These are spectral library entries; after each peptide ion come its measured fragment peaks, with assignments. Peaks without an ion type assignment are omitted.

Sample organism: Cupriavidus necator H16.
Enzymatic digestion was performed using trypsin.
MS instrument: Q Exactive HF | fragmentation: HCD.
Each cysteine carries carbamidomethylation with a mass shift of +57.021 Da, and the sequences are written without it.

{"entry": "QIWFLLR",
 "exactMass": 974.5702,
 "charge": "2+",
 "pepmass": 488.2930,
 "mz": [734.435, 548.356, 159.092, 214.155, 86.097, 479.287, 401.287, 175.119, 224.140, 120.081, 359.208, 288.203, 411.202, 242.150, 84.045, 101.071, 306.160, 334.155, 225.123, 271.177, 410.219, 447.240, 384.261, 158.092, 261.160, 717.407, 557.288, 847.519, 233.165],
 "intensity": [999, 757, 737, 635, 519, 457, 436, 376, 297, 284, 256, 230, 169, 107, 102, 101, 79, 67, 62, 61, 57, 45, 45, 39, 36, 34, 31, 30, 28],
 "assignment": ["y5", "y4", "Imm-W", "a2", "Imm-L/I", "precursor-H2O^2+", "y3", "y1", "b2-H2O", "Imm-F", "y5-NH3^2+", "y2", "b3-NH3", "b2", "Imm-Q-NH3", "a1", "WF-CO internal", "WF internal", "b2-NH3", "y2-NH3", "b3-H2O", "IWF internal", "y3-NH3", "y1-NH3", "FL internal", "y5-NH3", "b4-H2O", "y6", "FL-CO internal"]}
Assignment confidence: 99%

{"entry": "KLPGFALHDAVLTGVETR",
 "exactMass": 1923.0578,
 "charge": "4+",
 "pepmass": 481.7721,
 "mz": [405.209, 561.294, 525.790, 276.167, 575.324, 662.347, 504.277, 490.272, 175.119, 242.186, 387.199, 590.311, 517.274, 252.642, 159.077, 757.424, 486.270, 224.176, 632.368, 157.097, 631.865, 856.489, 158.092, 197.128, 373.187, 331.676, 1179.614, 215.139, 784.419],
 "intensity": [999, 960, 921, 595, 556, 475, 289, 264, 251, 230, 135, 116, 113, 101, 98, 87, 82, 76, 73, 69, 69, 69, 68, 63, 62, 61, 61, 60, 59],
 "assignment": ["y3", "y5", "b10^2+", "y2", "b11^2+", "y6", "y4", "b9^2+", "y1", "b2", "y3-H2O", "y11-H2O^2+", "b10-NH3^2+", "y4^2+", "TG internal", "y7-H2O", "y4-H2O", "b2-H2O", "b12^2+ isotope", "GV internal", "b12^2+", "y8-H2O", "y1-NH3", "LT-H2O internal", "PGFA internal", "y6^2+", "y11-H2O", "LT internal", "y15-H2O^2+"]}
Assignment confidence: 99%